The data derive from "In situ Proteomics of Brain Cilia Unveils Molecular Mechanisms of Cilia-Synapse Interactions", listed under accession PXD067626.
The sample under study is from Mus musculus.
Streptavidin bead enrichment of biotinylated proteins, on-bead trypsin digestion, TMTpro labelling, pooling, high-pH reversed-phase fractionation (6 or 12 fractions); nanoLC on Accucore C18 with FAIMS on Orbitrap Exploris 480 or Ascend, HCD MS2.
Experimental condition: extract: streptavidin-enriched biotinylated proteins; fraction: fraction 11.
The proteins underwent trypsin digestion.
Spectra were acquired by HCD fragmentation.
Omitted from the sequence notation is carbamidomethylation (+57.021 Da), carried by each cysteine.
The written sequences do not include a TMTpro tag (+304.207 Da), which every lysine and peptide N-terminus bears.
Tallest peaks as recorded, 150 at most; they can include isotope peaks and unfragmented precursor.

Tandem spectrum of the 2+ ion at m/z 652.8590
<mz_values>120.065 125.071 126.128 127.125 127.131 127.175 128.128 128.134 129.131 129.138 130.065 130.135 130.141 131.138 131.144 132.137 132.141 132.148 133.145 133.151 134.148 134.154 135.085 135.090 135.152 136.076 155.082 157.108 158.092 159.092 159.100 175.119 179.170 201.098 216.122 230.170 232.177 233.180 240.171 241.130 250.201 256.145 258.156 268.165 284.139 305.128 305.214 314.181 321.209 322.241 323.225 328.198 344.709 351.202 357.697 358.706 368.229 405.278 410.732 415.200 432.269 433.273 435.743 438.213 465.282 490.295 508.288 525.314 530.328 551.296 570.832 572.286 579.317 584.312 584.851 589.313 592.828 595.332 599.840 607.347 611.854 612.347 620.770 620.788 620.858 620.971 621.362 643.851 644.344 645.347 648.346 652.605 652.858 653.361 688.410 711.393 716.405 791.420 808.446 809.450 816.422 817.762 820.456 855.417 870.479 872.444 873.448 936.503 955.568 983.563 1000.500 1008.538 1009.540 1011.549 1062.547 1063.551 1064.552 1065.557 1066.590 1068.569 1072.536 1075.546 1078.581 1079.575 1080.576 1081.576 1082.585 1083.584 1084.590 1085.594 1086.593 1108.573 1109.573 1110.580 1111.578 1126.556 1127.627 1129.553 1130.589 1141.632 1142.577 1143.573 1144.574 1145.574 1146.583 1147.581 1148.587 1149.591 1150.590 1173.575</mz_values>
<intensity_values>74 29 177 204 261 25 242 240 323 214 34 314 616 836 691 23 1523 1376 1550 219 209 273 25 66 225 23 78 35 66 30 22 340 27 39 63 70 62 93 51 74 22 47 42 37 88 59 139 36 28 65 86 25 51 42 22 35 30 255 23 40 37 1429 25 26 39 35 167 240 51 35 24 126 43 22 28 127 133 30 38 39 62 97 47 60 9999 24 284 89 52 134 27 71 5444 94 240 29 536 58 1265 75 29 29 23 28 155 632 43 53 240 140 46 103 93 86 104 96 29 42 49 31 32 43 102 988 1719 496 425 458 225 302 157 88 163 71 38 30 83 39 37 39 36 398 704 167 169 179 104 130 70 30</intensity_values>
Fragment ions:
- y1 +R, 175.119
- y5, 589.313
- y7 +PW, 872.444
- b1 +Q, 433.273
- b2 +P, 530.328
- b3 +W, 716.405
- b5 +PG, 870.479
- b6 +I, 983.563
- b7 +M[+15.9949], 1130.589
- y1-18, 157.108
- y1-17, 158.092
- y2-64, 258.156
- y2-17, 305.128
- y5-64, 525.314
- y5-17, 572.286
- y6-64, 711.393
- y7-64, 808.446
- y7-17, 855.417
- a1, 405.278
- a3, 688.410
- a6, 955.568
- p-64^2+, 620.858
- p-18^2+, 643.851
- p-17^2+, 644.344
- p^2+, 652.858
- W immonium, 159.092
- whole tag, 305.214
- reporter ion, 126.128
- reporter ion, 127.125
- reporter ion, 127.131
- reporter ion, 128.128
- reporter ion, 128.134
- reporter ion, 129.131
- reporter ion, 129.138
- reporter ion, 130.135
- reporter ion, 130.141
- reporter ion, 131.138
- reporter ion, 131.144
- reporter ion, 132.137
- reporter ion, 132.141
- reporter ion, 132.148
- reporter ion, 133.145
- reporter ion, 133.151
- reporter ion, 134.148
- reporter ion, 134.154
- reporter ion, 135.152
- p-64^2+ iso1, 621.362
- p^2+ iso1, 653.361
- y7-64 iso1, 809.450
- y7 iso1, 873.448
Best hit: QPWPGIM[+15.9949]R
Match confidence: 99%
Theoretical neutral mass: 1303.7032 Da
Error: +0.2 ppm
Stretches of unproven order: P4-G5